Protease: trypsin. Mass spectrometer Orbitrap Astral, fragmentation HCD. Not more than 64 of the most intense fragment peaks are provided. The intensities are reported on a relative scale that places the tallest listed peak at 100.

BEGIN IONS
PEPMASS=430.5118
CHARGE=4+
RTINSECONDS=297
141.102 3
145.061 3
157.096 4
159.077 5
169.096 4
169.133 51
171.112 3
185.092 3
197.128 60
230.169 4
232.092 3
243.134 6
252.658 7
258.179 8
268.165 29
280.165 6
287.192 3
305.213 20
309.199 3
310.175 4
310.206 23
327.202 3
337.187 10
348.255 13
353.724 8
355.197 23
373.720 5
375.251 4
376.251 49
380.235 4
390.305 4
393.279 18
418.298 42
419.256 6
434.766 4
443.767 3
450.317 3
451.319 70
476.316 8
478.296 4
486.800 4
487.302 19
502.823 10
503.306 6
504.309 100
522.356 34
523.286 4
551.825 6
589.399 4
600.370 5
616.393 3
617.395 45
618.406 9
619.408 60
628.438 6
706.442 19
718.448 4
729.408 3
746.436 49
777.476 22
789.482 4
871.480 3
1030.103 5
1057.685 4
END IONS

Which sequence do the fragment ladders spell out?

The precursor ion at m/z 430.5118 carries charge 4+, so its neutral mass is 1718.018 Da.

The y series goes from the C-terminus, and its starting value is water plus a proton (19.018):
y1 451.319: +432.301 = K(+304.21)
y2 522.356: +71.037 = A
y3 619.408: +97.052 = P
y4 706.442: +87.034 = S
y5 777.476: +71.034 = A
Delta (MH+ - last y): 941.55 = an unassigned stretch

b fragments, read from the N-terminus, starting with one proton (1.007):
b1 376.251: +375.244 = A with the terminal +304.21
b2 504.309: +128.058 = Q
b3 617.395: +113.086 = L/I
b4 746.436: +129.041 = E

Across the two ladders, b 746.436 to the complement of y 777.476: 196.12 = a mass that would fit P + V

That gives (tmtpro)-AQLE[gap 196.12]ASPAK(tmtpro); these steps do not settle the rest. L is written for L/I.

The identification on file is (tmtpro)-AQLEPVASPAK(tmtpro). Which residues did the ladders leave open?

196.12 = PV (calculated 196.121)
Peptide mass: 1718.022 Da (calculated).

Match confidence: confident
Marked peaks: internal PA-CO 141.102 | internal SP-CO 157.096 | internal AS 159.077 | internal PA 169.096 | internal PV-CO 169.133 | internal VA 171.112 | internal SP 185.092 | internal PV 197.128 | internal LE 243.134 | internal PVA 268.165 | cleaved tag 305.213 | y3²⁺ 310.206 | a1 348.255 | y4²⁺ 353.724 | internal PVAS 355.197 | b1 376.251 | y5-H2O²⁺ 380.235 | y1 451.319 | a2 476.316 | y7-H2O²⁺ 478.296 | y7²⁺ 487.302 | b2 504.309 | y2 522.356 | internal PVASPA 523.286 | y8²⁺ 551.825 | a3 589.399 | b3-NH3 600.370 | b3 617.395 | y3 619.408 | y4 706.442 | b4-NH3 729.408 | b4 746.436 | y5 777.476